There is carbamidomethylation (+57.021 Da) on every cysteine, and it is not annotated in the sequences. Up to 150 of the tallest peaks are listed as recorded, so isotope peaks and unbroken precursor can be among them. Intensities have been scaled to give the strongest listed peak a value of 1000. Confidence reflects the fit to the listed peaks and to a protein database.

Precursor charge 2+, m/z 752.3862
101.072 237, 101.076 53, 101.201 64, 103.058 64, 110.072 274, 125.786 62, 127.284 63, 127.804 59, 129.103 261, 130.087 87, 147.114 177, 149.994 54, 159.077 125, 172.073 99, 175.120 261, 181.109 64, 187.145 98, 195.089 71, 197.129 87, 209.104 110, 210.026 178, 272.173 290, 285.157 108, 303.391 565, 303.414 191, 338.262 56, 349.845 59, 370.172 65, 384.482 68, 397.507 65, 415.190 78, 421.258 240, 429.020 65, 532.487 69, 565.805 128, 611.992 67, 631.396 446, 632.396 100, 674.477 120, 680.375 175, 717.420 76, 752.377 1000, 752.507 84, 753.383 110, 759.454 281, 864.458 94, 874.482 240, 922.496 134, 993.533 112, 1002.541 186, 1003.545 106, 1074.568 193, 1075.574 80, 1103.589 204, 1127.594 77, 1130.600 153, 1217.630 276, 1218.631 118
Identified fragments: y1 at 175.120, y3 at 421.258, y5 at 631.396, y6 at 759.454, y7 at 874.482, y8 at 1002.541, y9 at 1103.589, y10 at 1217.630, b2 at 159.077, imm(Q) at 101.072, y5 13C at 632.396, y8 13C at 1003.545, y10 13C at 1218.631
Rank 1: SAQNTQDQPIFVR [firm]
Elemental formula: C64H102N20O22; Monoisotopic mass: 1502.7478 Da; Share of listed intensity explained: 31%; Cleavages seen: 9 of 12; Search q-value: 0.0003; Protein match: RE74917p (tobi, Q9VBR6); Taxon: Drosophila melanogaster; Order not fixed by the main ion series: S1-A2, P9-I10, F11-V12

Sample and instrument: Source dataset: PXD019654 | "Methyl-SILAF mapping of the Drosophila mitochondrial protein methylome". The sample was prepared from Drosophila melanogaster. The protease used was trypsin. Peptide fragmentation: HCD.